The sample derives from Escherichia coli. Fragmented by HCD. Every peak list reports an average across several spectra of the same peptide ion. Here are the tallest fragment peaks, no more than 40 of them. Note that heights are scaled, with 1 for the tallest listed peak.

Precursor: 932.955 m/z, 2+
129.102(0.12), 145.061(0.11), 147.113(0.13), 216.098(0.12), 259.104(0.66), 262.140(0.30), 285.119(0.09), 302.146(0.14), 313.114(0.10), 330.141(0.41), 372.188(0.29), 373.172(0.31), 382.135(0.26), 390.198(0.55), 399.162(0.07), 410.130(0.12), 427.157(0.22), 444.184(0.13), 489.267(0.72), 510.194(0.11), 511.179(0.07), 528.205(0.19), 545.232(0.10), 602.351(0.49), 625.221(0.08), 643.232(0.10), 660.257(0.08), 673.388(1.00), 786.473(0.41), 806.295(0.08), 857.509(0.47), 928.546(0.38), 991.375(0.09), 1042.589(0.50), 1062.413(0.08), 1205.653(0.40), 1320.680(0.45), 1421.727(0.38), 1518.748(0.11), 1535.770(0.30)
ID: SGNANTDYNAAIALVQDK
Match probability: 0.99
Modifications: none
Elemental formula: C78H125N23O30
Intensity explained: 92%
Bonds covered: 16 of 17
Species: Escherichia coli
What each peak is: y1-H2O+ 129.102; b2+ 145.061; y1+ 147.113; internal-NT 216.098; b3+ 259.104; y2+ 262.140; a4+ 302.146; b4-NH3+ 313.114; b4+ 330.141; y3-H2O+ 372.188; y3-NH3+ 373.172; y3+ 390.198; b5-NH3+ 427.157; b5+ 444.184; y4+ 489.267; b6-NH3+ 528.205; b6+ 545.232; y5+ 602.351; b7-NH3+ 643.232; b7+ 660.257; y6+ 673.388; y7+ 786.473; b8-NH3+ 806.295; y8+ 857.509; y9+ 928.546; b10-NH3+ 991.375; y10+ 1042.589; b11-NH3+ 1062.413; y11+ 1205.653; y12+ 1320.680; y13+ 1421.727; y14-NH3+ 1518.748; y14+ 1535.770